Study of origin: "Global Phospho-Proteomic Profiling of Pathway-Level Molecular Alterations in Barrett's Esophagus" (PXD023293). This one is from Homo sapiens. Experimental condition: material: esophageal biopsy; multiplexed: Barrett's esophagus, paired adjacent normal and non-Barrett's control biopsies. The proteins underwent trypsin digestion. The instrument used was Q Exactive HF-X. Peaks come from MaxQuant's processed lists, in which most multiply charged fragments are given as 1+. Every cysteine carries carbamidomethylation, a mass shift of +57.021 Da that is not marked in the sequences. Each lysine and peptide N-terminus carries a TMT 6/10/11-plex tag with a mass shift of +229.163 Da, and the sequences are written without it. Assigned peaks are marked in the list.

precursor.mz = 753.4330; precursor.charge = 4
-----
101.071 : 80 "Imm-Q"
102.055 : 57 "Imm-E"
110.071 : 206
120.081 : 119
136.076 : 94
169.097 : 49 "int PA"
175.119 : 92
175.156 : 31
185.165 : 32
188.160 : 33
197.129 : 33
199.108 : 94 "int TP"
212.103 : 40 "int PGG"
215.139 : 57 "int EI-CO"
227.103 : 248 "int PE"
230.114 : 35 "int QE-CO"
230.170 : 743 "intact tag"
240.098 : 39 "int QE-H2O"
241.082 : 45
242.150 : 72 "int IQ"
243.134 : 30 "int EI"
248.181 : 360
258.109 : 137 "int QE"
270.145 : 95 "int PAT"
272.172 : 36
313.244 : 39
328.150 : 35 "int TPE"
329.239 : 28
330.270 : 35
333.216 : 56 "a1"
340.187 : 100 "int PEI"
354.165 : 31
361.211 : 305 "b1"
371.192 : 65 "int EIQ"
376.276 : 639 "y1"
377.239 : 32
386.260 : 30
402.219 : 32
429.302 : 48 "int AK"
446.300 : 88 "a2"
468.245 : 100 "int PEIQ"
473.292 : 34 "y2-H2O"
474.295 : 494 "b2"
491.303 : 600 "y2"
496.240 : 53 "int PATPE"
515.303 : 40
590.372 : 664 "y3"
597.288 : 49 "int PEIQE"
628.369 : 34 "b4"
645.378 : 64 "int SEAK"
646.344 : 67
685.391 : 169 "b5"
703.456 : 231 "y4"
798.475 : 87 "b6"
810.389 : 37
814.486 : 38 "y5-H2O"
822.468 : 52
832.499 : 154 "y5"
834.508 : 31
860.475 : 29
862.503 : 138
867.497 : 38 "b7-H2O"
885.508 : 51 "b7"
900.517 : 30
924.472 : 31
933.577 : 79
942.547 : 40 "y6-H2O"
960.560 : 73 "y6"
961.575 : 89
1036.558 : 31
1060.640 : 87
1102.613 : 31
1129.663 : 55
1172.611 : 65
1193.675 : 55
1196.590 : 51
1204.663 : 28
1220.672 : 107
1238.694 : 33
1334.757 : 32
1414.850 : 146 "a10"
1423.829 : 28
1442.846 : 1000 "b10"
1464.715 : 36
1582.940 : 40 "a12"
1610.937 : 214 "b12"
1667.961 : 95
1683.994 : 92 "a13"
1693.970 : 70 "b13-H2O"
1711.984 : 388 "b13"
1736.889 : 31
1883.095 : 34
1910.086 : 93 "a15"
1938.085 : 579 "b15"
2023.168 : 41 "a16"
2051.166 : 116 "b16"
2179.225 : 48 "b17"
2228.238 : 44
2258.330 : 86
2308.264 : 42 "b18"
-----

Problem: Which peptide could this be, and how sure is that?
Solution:
  MIPGGLSEAKPATPEIQEIVDK	0.99

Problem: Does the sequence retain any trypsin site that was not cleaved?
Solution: Zero missed sites.

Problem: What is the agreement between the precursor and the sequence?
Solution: Calculation gives m/z 753.4330, hence an error of 0.0 ppm.